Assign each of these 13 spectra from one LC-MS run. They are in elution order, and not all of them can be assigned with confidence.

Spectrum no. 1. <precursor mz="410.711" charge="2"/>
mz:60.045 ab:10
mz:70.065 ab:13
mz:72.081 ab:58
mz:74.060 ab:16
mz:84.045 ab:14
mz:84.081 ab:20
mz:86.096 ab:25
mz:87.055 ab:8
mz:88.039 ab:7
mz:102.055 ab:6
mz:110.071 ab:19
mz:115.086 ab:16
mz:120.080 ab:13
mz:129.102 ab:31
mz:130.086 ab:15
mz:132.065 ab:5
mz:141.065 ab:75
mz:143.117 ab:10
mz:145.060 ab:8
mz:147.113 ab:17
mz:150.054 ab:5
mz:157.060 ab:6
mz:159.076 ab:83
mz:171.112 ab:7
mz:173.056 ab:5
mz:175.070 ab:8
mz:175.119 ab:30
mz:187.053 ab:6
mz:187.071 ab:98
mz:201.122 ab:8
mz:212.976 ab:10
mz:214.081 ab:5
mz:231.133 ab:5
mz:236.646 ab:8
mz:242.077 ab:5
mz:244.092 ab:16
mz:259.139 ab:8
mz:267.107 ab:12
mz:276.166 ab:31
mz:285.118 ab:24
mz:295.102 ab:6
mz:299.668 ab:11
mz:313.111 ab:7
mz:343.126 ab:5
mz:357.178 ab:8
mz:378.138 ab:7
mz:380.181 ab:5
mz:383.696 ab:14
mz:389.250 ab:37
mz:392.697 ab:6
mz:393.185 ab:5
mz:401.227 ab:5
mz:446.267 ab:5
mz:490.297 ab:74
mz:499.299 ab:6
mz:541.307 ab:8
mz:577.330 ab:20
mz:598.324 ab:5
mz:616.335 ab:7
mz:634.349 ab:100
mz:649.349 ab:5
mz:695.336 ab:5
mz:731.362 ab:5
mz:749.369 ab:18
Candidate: ADGSTITR
ID confidence: 99%
Peak annotations:
Imm-S	60.045
Imm-T	74.060
Imm-L/I	86.096
Imm-D	88.039
internal GS	145.060
a2	159.076
internal DG	173.056
y1	175.119
b2	187.071
y4-H2O(2+)	236.646
b3	244.092
y2-NH3	259.139
y2	276.166
b4-H2O	313.111
y3	389.250
y4	490.297
y5	577.330
y6-H2O	616.335
y6	634.349
y7-H2O	731.362

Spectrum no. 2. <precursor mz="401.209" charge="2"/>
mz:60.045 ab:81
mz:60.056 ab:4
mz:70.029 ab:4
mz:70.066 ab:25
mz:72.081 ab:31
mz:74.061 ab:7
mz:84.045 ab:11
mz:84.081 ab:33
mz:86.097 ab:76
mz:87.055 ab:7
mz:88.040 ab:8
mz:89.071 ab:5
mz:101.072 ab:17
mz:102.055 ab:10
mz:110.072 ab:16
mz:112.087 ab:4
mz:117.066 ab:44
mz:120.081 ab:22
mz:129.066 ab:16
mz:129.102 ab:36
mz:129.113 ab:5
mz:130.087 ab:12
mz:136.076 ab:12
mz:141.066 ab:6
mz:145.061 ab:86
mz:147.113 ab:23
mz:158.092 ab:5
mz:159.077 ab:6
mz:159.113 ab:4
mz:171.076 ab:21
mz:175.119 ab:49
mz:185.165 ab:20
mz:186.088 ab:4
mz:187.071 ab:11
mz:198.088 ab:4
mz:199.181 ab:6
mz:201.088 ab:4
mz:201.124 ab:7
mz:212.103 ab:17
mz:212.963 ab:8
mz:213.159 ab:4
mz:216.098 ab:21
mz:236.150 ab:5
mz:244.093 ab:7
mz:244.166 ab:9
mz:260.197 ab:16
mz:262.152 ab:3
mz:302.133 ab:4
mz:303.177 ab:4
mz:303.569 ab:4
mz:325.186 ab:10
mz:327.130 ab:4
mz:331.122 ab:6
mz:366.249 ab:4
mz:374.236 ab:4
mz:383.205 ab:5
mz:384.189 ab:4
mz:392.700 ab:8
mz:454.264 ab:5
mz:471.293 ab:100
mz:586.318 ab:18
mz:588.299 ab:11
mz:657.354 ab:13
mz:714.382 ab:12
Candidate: SGADPNLK
ID confidence: 99%
Peak annotations:
a1	60.045
Imm-P	70.066
Imm-K-NH3	84.081
Imm-L/I	86.097
Imm-N	87.055
Imm-D	88.040
internal GA-CO	101.072
a2	117.066
internal GA	129.066
y1-H2O	129.102
y1-NH3	130.087
b2	145.061
y1	147.113
internal AD-CO	159.077
internal AD	187.071
b3-H2O	198.088
internal PN	212.103
b3	216.098
y4(2+)	236.150
internal GAD	244.093
y2	260.197
internal PNL	325.186
internal DPN	327.130
b4	331.122
y3	374.236
parent-NH3(2+)	392.700
y4-NH3	454.264
y4	471.293
y5	586.318
y6	657.354
y7	714.382

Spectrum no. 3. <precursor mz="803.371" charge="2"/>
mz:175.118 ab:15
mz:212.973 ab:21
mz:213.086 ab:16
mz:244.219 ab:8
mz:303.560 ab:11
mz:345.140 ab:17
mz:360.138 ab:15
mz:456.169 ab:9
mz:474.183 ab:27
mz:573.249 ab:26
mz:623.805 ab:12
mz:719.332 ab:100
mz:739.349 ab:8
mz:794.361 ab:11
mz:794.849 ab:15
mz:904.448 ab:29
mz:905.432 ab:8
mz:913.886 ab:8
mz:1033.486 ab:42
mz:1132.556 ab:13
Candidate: [Acetyl]-STENVEGKPTSSGDR
ID confidence: 90%
Peak annotations:
y1	175.118
b2-H2O	213.086
internal TEN	345.140
b3	360.138
b4-H2O	456.169
b4	474.183
b5	573.249
y12(2+)	623.805
y7	719.332
parent-H2O(2+)	794.361
parent-NH3(2+)	794.849
y9	904.448
y10	1033.486
y11	1132.556

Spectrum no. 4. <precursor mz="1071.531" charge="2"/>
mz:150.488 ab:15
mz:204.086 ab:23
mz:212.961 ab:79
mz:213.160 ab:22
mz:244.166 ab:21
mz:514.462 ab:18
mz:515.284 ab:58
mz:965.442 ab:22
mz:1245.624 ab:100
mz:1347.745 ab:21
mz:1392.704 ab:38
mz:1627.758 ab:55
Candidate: VLYSSEAFPTNFRDPEAAK
ID confidence: 60%
Not ruled out: another sequence or form [40%]
Peak annotations:
b2	213.160
y5	515.284
y17(2+)	965.442
y11	1245.624
y12	1392.704
b14	1627.758

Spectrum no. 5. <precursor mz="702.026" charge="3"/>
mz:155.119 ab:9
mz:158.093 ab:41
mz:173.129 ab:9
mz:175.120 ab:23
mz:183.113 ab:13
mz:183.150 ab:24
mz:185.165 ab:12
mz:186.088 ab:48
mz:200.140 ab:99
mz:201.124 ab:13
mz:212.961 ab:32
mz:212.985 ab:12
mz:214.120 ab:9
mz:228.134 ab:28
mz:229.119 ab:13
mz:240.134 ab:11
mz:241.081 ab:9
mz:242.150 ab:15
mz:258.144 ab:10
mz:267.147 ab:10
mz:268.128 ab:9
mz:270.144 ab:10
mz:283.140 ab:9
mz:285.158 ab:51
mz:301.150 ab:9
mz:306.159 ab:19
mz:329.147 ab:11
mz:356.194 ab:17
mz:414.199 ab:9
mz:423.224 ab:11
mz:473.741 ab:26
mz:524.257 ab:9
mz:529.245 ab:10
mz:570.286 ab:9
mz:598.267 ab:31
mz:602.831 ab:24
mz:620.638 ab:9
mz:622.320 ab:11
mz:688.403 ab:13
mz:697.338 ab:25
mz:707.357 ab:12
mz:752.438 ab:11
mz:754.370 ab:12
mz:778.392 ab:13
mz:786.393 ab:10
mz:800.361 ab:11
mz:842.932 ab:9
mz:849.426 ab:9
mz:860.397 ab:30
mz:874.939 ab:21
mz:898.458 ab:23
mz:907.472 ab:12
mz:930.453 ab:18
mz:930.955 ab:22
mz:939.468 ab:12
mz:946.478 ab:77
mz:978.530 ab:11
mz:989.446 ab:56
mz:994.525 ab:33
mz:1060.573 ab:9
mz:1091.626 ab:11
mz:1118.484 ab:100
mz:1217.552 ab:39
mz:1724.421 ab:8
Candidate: NIQLEDGKM[Oxidation]IPAAHFFEK
ID confidence: 99%
Peak annotations:
a2	200.140
b2	228.134
internal PAA	240.134
y2-H2O	258.144
internal DGK	301.150
b3	356.194
y3	423.224
y8(2+)	473.741
y4	570.286
y5	707.357
y6	778.392
y7	849.426
y15(2+)	874.939
b8	898.458
y16-NH3(2+)	930.453
y16-NH3(2+) iso1	930.955
y8	946.478
Probable co-eluting peptide: NAVEEYVYEMR, 2+, precursor 701.82. Ions: y1 175.120, b2 186.088, b3 285.158, y2 306.159, b4 414.199, y4 598.267, y5 697.338, y6 860.397, y7 989.446, y8 1118.484, y9 1217.552

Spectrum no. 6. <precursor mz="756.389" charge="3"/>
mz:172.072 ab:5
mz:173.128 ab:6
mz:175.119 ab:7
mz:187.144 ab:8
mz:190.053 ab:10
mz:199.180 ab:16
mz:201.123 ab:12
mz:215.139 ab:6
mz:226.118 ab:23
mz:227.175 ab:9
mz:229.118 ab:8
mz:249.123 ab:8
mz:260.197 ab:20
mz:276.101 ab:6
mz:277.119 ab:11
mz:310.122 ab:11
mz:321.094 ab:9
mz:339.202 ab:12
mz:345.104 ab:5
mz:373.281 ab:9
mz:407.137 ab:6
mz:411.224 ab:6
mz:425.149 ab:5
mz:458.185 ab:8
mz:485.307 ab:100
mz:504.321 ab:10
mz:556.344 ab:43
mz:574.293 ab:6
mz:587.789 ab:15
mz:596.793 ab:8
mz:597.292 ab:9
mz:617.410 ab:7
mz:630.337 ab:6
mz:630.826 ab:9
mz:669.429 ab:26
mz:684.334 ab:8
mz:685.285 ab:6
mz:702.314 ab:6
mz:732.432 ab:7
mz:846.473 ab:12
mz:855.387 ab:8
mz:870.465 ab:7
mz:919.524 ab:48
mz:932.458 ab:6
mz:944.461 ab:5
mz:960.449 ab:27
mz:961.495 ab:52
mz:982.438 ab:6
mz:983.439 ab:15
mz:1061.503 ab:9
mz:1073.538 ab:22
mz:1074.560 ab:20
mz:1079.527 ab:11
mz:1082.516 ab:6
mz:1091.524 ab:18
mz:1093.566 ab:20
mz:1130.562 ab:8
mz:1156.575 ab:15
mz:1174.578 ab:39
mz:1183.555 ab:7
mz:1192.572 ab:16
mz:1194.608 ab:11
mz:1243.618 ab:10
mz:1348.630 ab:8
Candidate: GNDQIRFELTC[Propionamide]YSLAPQIK
ID confidence: 99%
Peak annotations:
b2	172.072
internal SL-CO	173.128
internal LT-CO	187.144
internal SL	201.123
internal LT	215.139
internal PQ	226.118
internal FE-CO	249.123
y2	260.197
internal TC[Propionamide]	276.101
internal FE	277.119
internal PQI	339.202
internal C[Propionamide]YS-H2O	407.137
internal C[Propionamide]YS	425.149
y4	485.307
y5	556.344
b10(2+)	587.789
y6	669.429
b6	684.334
y14(2+)	870.465
y8	919.524
a8	932.458
b8	960.449
b9	1073.538
y9	1093.566
b10-H2O	1156.575
b10	1174.578
y10	1194.608
b11	1348.630

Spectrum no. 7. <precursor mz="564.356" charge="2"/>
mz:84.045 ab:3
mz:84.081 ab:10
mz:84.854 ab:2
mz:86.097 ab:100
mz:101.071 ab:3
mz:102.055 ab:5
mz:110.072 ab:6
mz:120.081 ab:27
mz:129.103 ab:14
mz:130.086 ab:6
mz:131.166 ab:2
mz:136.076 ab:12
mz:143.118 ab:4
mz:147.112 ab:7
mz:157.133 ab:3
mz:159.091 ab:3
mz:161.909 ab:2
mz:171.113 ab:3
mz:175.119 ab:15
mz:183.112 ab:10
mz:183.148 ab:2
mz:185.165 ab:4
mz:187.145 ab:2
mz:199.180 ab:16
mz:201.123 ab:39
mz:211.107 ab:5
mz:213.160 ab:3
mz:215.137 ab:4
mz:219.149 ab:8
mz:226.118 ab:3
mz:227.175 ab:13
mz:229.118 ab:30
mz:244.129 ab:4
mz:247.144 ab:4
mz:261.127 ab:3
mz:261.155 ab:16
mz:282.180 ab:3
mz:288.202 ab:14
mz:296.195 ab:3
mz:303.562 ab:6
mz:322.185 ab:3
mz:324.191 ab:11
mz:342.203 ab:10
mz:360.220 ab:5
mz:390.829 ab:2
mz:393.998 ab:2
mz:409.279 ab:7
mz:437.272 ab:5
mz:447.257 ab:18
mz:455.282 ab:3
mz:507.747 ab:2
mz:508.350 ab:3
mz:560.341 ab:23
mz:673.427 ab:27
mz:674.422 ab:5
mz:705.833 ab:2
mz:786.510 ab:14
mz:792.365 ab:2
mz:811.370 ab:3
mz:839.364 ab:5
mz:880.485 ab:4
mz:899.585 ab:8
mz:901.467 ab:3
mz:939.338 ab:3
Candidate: EVLLILSVNK
ID confidence: 99%
Peak annotations:
Imm-E-H2O	84.045
Imm-K-NH3	84.081
Imm-L/I	86.097
a1	102.055
y1-H2O	129.103
y1-NH3	130.086
y1	147.112
internal VL-CO	185.165
internal LL-CO	199.180
a2	201.123
b2-H2O	211.107
internal VL	213.160
internal LL	227.175
b2	229.118
y2-NH3	244.129
y2	261.155
b3-H2O	324.191
b3	342.203
y3	360.220
b4-H2O	437.272
y4	447.257
b4	455.282
y5	560.341
y6	673.427
y7	786.510
y8	899.585

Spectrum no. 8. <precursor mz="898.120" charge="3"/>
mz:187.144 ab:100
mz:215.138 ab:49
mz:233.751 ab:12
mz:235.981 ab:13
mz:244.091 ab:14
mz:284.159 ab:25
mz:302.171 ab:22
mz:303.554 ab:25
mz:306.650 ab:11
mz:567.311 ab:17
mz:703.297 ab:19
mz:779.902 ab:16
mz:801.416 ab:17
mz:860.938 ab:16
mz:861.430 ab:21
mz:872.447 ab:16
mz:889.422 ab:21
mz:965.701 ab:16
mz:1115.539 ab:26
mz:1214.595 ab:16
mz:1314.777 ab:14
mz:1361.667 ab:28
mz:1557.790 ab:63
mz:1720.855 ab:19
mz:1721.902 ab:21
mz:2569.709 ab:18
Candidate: TISLGGDQTVYPVFVNEAAYYEKK
ID confidence: 90%
Peak annotations:
a2	187.144
b2	215.138
internal DQ	244.091
y4(2+)	284.159
b3	302.171
y4	567.311
y6	801.416
y14(2+)	860.938
y7	872.447
y9	1115.539
y10	1214.595
y11	1361.667
y13	1557.790
y14	1720.855

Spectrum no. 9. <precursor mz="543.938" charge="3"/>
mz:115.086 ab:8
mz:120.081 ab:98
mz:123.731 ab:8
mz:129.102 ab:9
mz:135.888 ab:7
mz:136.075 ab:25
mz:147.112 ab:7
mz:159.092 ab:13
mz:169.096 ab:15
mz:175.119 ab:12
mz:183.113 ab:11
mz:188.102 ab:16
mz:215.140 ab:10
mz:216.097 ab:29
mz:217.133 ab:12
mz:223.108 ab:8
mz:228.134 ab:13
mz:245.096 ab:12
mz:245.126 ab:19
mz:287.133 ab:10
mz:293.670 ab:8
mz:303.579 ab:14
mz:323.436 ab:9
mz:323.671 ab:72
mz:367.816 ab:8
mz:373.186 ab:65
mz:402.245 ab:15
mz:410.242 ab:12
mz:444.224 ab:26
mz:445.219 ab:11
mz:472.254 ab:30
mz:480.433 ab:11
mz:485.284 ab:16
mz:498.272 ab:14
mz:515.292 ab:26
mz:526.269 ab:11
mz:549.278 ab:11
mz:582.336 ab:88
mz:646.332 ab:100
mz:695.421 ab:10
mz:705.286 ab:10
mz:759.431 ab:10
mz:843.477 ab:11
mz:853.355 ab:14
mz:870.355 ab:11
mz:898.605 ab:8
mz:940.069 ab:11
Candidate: NTAWSYFLPM[Oxidation]LNR selected as M+1
ID confidence: 80%
Not ruled out: another sequence or form [20%]
Peak annotations:
Imm-F	120.081
Imm-Y	136.075
Imm-W	159.092
y1	175.119
a2	188.102
b2	216.097
internal LN	228.134
internal PM[Oxidation]	245.096
b3	287.133
y5(2+)	323.671
y3	402.245
y4-CH4SO	485.284
y4	549.278
y5-CH4SO	582.336
y5	646.332
y6-CH4SO	695.421
b7-NH3	853.355

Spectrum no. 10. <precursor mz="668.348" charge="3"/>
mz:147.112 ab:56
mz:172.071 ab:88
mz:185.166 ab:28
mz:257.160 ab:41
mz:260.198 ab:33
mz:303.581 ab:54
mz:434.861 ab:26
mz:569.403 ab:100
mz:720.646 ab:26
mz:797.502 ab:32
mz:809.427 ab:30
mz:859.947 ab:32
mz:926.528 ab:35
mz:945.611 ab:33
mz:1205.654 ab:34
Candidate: GNITFEHMFEEVPIVIK
ID confidence: 90%
Peak annotations:
y1	147.112
b2	172.071
a3	257.160
y2	260.198
y5	569.403
y7	797.502
y13(2+)	809.427
y14(2+)	859.947

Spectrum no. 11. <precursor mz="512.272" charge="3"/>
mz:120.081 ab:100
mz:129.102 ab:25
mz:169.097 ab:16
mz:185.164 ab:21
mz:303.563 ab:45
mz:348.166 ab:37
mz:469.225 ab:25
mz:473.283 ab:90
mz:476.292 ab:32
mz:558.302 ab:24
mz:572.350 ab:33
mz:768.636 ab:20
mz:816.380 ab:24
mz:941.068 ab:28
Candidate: [Gln->pyro-Glu]-QHVPLEEFVANLR
ID confidence: 90%
Peak annotations:
Imm-F	120.081
b3	348.166
internal PLEE	469.225
y4	473.283
b5	558.302
y5	572.350
b7	816.380

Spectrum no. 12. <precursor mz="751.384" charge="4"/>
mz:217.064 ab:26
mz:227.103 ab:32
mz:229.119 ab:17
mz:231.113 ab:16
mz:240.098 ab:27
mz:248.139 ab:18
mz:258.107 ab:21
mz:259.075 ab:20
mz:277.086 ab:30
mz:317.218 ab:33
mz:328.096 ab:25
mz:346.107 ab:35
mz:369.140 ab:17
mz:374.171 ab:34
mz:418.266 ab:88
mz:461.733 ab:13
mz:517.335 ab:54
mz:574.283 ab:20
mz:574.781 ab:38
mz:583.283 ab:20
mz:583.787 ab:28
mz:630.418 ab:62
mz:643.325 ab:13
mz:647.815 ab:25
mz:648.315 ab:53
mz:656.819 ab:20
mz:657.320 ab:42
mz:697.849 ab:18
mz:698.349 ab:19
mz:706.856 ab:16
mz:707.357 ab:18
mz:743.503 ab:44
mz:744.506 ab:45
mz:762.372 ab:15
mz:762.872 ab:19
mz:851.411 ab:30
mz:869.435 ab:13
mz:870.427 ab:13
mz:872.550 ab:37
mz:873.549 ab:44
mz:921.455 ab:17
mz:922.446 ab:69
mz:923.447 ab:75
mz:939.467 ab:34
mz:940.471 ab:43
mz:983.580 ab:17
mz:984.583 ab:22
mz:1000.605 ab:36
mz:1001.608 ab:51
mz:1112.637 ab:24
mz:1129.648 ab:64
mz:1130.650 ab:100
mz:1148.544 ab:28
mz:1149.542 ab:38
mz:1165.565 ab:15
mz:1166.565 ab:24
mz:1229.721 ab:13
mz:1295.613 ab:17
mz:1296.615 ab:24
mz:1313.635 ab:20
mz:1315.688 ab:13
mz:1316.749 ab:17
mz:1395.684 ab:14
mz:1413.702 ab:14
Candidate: QFAAIHAEAPEFVEM[Oxidation]SVEQEILVTGIK
ID confidence: 90%
Peak annotations:
internal PE	227.103
internal VE	229.119
internal EQ-H2O	240.098
a2	248.139
internal EQ	258.107
internal EM[Oxidation]-H2O	259.075
internal EM[Oxidation]	277.086
y3	317.218
internal PEF	374.171
y4	418.266
y5	517.335
b11-H2O(2+)	574.283
b11(2+)	583.283
b11(2+) iso1	583.787
y6	630.418
b12-H2O(2+)	647.815
b12(2+)	656.819
y7	743.503
b8-NH3	851.411
y8	872.550
b9-H2O	921.455
b9-NH3	922.446
b9-NH3 iso1	923.447
b9	939.467
y9-NH3	983.580
y9	1000.605
y10	1129.648
b11-NH3	1148.544
b11-NH3 iso1	1149.542
b11	1165.565
b12-NH3	1295.613
b12-NH3 iso1	1296.615

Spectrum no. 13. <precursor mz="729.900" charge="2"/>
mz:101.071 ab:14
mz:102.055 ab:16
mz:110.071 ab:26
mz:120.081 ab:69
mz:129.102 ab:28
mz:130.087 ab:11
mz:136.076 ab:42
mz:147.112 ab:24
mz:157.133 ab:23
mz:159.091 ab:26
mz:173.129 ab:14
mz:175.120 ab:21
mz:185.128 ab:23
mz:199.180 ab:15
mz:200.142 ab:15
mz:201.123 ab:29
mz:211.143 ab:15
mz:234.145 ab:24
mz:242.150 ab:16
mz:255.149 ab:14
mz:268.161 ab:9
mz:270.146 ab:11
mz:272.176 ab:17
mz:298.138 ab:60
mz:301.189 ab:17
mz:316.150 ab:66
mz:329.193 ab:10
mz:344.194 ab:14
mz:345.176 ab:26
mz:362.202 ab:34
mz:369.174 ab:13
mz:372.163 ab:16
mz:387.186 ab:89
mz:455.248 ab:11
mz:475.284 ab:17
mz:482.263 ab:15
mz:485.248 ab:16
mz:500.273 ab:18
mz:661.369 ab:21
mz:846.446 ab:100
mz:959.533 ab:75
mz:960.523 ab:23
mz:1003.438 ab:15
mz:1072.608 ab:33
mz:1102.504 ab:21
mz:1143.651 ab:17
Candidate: DSLALLGQWIQSK
ID confidence: 99%
Peak annotations:
Imm-Q	101.071
y1-H2O	129.102
y1-NH3	130.087
y1	147.112
internal LA-CO	157.133
Imm-W	159.091
internal SL-CO	173.129
internal LA	185.128
internal SL	201.123
y2	234.145
internal IQ	242.150
b3-H2O	298.138
b3	316.150
y3-H2O	344.194
y3-NH3	345.176
y3	362.202
b4-H2O	369.174
internal GQW	372.163
b4	387.186
y4	475.284
b5-H2O	482.263
internal LGQW	485.248
b5	500.273
y5	661.369
y7	846.446
y8	959.533
y9	1072.608
y10	1143.651

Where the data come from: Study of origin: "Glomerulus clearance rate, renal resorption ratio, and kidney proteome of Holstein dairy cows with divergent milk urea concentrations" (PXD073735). Sample source (organism): Bos taurus. Digestion enzyme: trypsin. The instrument was Q Exactive HF.